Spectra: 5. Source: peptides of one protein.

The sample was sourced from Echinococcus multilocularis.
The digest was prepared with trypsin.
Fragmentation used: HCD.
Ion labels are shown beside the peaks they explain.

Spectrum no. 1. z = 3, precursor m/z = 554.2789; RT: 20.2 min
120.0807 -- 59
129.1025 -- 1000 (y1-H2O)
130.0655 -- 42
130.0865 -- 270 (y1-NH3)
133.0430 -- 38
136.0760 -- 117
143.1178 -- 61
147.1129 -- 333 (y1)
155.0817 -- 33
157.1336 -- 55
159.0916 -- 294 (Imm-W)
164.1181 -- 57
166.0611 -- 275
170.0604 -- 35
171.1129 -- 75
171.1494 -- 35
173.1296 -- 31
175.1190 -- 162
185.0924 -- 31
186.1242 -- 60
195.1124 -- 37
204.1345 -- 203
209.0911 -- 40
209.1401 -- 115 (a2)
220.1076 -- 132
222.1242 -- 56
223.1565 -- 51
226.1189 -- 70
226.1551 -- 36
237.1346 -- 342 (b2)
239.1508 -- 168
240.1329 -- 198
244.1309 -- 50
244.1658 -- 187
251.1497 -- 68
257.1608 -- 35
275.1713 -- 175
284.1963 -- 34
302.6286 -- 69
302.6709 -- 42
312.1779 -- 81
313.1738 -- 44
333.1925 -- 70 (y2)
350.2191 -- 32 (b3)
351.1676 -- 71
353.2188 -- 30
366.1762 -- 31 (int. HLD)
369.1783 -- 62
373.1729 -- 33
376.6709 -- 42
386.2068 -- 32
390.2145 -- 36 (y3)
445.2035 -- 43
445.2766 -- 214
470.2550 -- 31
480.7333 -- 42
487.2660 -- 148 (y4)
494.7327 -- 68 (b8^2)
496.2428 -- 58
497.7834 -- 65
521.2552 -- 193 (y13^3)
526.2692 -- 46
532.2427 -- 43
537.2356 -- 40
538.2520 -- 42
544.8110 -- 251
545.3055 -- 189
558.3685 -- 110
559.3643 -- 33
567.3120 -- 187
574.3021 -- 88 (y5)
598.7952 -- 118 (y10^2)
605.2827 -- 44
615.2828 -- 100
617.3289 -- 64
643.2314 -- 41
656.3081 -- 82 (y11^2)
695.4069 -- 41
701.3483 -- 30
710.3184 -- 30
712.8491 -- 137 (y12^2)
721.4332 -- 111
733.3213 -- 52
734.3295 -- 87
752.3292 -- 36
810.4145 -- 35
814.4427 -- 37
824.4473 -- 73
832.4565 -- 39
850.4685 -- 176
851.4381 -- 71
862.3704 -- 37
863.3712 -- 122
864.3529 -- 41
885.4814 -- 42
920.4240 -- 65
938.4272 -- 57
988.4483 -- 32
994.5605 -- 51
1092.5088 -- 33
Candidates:
* VHLDDRDHVSPGWK - 99%

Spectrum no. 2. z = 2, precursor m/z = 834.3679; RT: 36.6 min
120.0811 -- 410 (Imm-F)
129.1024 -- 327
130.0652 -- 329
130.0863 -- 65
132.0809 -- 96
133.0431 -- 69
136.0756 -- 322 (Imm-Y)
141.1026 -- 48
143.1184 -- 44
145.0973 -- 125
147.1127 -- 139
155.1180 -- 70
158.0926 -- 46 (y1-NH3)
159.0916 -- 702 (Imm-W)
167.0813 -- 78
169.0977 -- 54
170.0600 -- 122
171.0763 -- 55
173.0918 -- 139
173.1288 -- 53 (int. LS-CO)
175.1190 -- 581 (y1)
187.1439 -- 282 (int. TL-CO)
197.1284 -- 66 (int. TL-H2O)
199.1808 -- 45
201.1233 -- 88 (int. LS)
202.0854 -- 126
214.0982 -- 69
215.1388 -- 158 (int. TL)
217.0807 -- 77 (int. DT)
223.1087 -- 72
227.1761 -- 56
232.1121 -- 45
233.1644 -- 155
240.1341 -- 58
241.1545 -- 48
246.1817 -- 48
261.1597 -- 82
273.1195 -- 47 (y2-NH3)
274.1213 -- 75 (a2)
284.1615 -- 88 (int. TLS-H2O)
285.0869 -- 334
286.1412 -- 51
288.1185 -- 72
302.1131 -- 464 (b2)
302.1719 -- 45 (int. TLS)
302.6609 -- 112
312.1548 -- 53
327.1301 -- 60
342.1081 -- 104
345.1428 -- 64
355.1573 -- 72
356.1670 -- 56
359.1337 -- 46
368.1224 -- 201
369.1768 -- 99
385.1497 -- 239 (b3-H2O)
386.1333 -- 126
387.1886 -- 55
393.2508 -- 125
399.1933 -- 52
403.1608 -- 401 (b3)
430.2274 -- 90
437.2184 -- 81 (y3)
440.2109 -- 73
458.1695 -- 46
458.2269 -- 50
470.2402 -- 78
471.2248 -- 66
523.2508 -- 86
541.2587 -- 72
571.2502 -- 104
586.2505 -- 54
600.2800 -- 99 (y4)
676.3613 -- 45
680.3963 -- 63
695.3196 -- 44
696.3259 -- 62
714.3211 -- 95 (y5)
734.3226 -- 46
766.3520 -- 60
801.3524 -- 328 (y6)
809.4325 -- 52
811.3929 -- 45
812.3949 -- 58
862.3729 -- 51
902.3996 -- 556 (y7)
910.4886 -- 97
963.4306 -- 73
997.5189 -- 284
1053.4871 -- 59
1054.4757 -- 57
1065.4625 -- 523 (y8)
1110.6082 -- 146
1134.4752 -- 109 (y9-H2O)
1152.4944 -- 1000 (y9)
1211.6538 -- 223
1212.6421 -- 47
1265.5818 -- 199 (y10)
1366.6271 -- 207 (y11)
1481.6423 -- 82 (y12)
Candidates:
* WDTLSYTSNYFDR - 99%
Probably mixed in: TADGLTLSTESSIFVK, 2+, precursor 834.94. Ions: 147.11 -> y1, 173.09 -> b2, 246.18 -> y2, 288.12 -> b3, 345.14 -> b4, 393.25 -> y3, 458.23 -> b5, 680.40 -> y6, 910.49 -> y8, 997.52 -> y9, 1110.61 -> y10, 1211.65 -> y11

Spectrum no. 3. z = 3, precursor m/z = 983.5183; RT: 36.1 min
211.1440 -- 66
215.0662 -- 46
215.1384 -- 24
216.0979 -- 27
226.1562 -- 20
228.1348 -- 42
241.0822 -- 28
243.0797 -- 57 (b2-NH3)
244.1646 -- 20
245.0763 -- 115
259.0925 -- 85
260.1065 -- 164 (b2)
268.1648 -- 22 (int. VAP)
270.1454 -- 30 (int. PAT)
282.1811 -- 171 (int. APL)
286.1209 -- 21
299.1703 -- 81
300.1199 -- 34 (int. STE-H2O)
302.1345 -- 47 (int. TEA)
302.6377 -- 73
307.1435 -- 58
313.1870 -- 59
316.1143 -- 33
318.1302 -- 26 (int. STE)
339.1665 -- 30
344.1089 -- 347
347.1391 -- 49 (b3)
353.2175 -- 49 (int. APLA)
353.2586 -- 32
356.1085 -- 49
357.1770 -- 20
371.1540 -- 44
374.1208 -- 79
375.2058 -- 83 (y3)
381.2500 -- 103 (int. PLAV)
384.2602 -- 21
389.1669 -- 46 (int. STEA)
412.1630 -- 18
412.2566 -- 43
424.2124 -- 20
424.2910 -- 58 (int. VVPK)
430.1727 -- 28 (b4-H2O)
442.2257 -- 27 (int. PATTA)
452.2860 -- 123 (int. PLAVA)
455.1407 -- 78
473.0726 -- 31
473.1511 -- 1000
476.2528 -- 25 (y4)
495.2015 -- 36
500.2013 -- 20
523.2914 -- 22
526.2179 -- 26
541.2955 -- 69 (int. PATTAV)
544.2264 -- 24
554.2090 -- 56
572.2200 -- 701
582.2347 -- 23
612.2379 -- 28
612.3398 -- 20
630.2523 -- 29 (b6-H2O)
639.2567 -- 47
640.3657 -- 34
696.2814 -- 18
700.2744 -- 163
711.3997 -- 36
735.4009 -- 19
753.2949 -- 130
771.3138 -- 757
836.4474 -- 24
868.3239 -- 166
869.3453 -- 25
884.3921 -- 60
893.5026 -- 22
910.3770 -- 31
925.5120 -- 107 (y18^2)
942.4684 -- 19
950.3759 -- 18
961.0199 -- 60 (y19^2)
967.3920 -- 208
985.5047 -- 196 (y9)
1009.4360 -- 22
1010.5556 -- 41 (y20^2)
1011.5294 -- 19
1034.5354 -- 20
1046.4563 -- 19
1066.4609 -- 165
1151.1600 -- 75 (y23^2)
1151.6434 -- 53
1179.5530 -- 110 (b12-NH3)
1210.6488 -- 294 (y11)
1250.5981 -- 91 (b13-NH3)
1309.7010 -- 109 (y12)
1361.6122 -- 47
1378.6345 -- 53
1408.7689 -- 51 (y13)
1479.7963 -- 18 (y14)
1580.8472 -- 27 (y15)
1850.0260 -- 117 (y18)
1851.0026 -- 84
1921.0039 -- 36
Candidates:
* MQSTEAPLAVAPATTAVVPKPPSVETPMK - 98%

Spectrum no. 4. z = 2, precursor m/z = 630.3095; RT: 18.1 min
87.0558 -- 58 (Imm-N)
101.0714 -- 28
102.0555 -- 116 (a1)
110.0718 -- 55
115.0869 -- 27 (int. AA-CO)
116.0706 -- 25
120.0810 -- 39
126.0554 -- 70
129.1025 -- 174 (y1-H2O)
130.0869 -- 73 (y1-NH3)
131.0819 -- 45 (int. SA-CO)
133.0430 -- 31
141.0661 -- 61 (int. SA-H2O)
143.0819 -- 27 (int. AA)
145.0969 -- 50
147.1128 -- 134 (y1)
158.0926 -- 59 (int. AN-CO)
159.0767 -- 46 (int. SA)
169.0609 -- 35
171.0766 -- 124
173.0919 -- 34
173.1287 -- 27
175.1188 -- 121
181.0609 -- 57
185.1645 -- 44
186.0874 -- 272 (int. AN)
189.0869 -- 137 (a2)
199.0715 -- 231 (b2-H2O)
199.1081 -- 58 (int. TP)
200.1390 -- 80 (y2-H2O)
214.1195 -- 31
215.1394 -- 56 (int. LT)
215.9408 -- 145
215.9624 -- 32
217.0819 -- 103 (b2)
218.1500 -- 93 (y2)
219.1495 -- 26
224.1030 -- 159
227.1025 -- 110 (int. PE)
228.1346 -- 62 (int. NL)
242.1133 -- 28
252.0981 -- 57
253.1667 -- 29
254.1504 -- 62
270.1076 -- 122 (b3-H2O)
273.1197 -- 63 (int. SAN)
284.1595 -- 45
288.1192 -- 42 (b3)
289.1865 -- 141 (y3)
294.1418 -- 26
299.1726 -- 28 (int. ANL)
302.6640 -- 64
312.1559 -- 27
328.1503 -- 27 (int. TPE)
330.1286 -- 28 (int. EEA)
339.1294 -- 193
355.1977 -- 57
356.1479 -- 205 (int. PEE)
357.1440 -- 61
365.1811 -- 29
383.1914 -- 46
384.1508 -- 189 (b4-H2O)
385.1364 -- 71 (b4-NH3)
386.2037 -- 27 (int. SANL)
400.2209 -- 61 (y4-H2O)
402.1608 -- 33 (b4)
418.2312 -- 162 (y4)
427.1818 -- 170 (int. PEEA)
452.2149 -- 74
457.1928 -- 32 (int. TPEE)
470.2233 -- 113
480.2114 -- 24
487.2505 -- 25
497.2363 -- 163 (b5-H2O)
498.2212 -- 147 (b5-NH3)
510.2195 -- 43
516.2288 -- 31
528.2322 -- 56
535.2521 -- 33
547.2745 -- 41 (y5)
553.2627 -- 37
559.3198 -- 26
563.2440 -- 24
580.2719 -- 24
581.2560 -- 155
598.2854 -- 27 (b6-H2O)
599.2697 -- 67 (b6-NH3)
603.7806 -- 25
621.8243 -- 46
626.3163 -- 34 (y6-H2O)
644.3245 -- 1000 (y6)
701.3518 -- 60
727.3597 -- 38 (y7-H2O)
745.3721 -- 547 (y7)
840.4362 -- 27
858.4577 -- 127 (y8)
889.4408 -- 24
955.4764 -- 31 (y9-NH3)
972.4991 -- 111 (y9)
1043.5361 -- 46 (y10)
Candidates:
* ESANLTPEEAAK - 99%

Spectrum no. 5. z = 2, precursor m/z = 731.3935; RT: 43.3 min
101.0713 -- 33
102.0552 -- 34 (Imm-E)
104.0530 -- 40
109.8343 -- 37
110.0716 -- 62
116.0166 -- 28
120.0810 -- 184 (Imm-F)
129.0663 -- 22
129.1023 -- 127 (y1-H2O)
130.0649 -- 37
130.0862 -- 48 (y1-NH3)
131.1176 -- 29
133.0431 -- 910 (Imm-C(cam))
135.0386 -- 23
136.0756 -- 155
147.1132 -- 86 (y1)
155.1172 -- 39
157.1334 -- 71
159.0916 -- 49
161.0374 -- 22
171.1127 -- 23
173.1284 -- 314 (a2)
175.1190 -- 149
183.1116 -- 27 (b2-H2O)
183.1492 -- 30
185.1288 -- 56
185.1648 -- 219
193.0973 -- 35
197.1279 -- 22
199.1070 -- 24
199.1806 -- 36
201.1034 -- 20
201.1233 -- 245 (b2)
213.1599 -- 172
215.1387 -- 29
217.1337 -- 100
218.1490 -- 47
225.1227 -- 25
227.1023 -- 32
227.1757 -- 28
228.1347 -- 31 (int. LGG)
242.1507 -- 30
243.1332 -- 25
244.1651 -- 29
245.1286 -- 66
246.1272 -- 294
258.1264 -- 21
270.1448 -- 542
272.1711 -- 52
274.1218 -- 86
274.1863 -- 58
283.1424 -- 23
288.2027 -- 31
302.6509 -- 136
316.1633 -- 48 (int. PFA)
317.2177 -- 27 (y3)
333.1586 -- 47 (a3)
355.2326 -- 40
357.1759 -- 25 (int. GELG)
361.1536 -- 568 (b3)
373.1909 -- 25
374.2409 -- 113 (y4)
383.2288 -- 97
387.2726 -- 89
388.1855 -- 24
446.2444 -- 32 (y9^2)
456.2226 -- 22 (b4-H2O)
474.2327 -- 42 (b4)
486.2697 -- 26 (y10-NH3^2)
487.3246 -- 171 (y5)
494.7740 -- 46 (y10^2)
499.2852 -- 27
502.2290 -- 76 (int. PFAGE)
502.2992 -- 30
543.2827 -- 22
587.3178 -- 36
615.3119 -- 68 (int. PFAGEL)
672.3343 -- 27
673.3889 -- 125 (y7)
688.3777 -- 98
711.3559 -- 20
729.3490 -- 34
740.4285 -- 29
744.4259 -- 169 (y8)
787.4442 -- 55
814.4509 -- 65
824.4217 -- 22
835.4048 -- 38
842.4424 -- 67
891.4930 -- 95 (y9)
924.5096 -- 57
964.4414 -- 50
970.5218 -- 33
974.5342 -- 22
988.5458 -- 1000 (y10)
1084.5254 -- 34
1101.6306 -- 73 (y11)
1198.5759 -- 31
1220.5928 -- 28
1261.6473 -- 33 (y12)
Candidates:
* SLC[Carbamidomethyl]IPFAGELGGLK - 99%

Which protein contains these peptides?
Proline--tRNA ligase (EmuJ_000520000, A0A068Y6M9).

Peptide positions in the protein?
WDTLSYTSNYFDR (251-263), ESANLTPEEAAK (739-750), MQSTEAPLAVAPATTAVVPKPPSVETPMK (778-806), VHLDDRDHVSPGWK (1145-1158), SLCIPFAGELGGLK (1282-1295).

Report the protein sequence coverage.
Of 1325 residues, they cover 82 (6%).